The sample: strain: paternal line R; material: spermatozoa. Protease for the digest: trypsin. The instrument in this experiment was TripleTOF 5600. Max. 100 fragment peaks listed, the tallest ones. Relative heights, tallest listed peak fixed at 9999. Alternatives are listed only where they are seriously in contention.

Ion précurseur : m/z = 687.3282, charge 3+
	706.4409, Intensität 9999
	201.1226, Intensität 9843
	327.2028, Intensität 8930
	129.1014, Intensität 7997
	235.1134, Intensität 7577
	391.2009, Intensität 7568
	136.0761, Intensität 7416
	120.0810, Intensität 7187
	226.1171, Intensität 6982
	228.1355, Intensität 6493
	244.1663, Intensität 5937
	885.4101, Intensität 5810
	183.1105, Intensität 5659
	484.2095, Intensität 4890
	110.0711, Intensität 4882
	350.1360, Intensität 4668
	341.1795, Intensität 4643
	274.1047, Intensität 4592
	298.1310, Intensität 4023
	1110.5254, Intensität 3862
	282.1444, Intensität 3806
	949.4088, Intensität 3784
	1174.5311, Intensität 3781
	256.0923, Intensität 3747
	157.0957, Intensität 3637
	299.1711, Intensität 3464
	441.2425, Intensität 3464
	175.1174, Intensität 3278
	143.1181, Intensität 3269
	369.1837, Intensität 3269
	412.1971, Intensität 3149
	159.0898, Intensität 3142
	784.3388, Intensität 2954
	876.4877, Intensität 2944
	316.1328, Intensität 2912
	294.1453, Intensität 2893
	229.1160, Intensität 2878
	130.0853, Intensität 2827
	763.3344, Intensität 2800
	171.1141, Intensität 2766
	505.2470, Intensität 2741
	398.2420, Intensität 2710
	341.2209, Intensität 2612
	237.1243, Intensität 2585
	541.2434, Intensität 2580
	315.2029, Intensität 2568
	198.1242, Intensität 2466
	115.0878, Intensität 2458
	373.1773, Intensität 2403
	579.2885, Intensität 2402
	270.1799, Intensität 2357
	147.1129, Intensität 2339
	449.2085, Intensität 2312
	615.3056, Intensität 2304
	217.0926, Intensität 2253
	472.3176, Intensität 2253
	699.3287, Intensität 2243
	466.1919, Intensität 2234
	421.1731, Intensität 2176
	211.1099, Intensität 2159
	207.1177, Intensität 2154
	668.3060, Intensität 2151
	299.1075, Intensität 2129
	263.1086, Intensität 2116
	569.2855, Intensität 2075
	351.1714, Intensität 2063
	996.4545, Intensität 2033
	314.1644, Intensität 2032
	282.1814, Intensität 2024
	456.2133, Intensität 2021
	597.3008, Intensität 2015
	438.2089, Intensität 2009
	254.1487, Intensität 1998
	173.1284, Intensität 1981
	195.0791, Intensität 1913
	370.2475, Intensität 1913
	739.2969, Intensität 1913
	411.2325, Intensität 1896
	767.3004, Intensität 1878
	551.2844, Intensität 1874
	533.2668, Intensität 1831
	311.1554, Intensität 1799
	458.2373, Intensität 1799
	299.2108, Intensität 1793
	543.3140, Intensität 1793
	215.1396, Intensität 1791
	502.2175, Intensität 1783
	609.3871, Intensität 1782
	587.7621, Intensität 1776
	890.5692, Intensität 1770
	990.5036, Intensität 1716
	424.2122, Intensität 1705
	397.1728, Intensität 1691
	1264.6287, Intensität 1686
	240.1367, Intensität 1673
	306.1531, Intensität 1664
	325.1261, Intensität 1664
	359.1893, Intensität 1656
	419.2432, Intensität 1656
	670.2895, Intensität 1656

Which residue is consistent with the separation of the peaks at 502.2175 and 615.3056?
A residue mass of 113.0841, that of leucine or isoleucine (L/I), matches the observed gap of 113.0881.

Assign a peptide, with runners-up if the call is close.
EVADSLASLPQWEENPM[Oxidation]K (prob. 99%)

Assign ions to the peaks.
129.10 y1-H2O+; 130.09 y1-NH3+; 147.11 y1+; 159.09 immonium W; 201.12 a2+; 211.11 b2-H2O+; 229.12 b2+; 282.14 b3-H2O+; 294.15 y2+; 327.20 y3-CH4SO+; 391.20 y3+; 397.17 b4-H2O+; 441.24 y4-CH4SO+; 484.21 b5-H2O+; 502.22 b5+; 505.25 y4+; 587.76 y9++; 615.31 b6+; 699.33 y6-CH4SO+; 763.33 y6+; 885.41 y7-CH4SO+; 949.41 y7+; 1110.53 y9-CH4SO+; 1174.53 y9+

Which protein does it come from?
Peptidase M60 domain-containing protein (A0A5F9CFD8), residues 886 to 903; the same sequence is also encoded elsewhere (other genes: 2).

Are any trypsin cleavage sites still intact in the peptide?
Count: 0.